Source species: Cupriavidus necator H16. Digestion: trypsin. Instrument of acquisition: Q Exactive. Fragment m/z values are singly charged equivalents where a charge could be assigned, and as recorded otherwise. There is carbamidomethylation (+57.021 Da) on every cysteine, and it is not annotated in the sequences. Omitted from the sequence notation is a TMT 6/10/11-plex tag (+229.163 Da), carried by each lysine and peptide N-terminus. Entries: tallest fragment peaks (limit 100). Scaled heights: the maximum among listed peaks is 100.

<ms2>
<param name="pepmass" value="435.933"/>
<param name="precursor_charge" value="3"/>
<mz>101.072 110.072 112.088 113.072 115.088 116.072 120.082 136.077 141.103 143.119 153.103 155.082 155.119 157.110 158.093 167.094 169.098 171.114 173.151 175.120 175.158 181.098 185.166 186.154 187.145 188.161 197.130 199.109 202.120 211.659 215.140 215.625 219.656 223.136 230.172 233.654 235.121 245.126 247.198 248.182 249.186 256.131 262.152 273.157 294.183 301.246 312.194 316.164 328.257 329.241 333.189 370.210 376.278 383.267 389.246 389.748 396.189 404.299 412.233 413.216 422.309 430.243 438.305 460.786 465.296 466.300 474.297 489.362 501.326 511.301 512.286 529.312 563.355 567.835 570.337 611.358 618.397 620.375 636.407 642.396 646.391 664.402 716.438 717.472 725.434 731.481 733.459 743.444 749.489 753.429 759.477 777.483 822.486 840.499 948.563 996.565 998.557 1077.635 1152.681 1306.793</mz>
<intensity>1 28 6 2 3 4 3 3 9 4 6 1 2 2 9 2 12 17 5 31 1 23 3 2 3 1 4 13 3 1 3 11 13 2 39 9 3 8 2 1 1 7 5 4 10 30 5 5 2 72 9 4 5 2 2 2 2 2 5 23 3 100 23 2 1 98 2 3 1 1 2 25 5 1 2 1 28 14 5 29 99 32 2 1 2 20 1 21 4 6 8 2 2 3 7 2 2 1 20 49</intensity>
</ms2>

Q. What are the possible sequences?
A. VHPTLVPASR (prob. 0.99)

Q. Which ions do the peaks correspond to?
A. Imm-H at 110.07; Imm-R-NH3 at 112.09; PA-CO internal at 141.10; y1-H2O at 157.11; y1-NH3 at 158.09; PA internal at 169.10; PT-CO internal at 171.11; y1 at 175.12; PT-H2O internal at 181.10; TL-CO internal at 187.15; VP internal at 197.13; PT internal at 199.11; TL internal at 215.14; y4²⁺ at 215.63; whole tag at 230.17; b2²⁺ at 233.65; HP internal at 235.12; y2-NH3 at 245.13; PAS internal at 256.13; y2 at 262.15; PTL-H2O internal at 294.18; a1 at 301.25; PTL internal at 312.19; y3-NH3 at 316.16; b1 at 329.24; y3 at 333.19; b5²⁺ at 389.25; y4-H2O at 412.23; y4-NH3 at 413.22; y4 at 430.24; a2 at 438.31; b2 at 466.30; y5-H2O at 511.30; y5-NH3 at 512.29; y5 at 529.31; b3 at 563.36; a4 at 636.41; y6 at 642.40; b4-H2O at 646.39; b4 at 664.40; y7-H2O at 725.43; y7 at 743.44; a5 at 749.49; b5-H2O at 759.48; b5 at 777.48; y8-H2O at 822.49; y8 at 840.50

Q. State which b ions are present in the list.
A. b1, b2, b3, b4 and b5.

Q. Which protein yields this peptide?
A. Homoserine dehydrogenase (thrA, Q0K9F8), residues 263 to 272.

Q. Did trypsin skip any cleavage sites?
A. None were missed.

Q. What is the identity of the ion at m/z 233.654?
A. The annotation at m/z 233.654 is b2²⁺, which stands for the first 2 residues (VH), charge 2+.